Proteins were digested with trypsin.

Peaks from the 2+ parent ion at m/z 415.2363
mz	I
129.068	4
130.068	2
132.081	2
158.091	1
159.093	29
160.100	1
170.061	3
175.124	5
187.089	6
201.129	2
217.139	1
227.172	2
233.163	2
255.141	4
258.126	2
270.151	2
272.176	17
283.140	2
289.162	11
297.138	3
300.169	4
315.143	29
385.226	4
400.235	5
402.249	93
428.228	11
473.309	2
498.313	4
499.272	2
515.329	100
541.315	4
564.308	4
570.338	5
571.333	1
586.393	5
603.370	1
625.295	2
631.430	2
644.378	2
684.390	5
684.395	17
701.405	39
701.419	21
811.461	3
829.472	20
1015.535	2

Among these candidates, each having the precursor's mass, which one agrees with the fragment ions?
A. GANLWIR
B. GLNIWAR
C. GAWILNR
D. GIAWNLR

Answer: C, GAWILNR.

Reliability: 99%
Fragment ions: 129.068: b2 | 158.091: y1-NH3 | 159.093: imm. W | 160.100: imm. W iso1 | 175.124: y1 | 227.172: internal-IL | 258.126: internal-AW | 272.176: internal-WI-CO | 289.162: y2 | 297.138: b3-H2O | 300.169: internal-WI | 315.143: b3 | 385.226: y3-NH3 | 400.235: a4 | 402.249: y3 | 428.228: b4 | 498.313: y4-NH3 | 515.329: y4 | 541.315: b5 | 684.390: y5-NH3 | 701.405: y5 | 829.472: p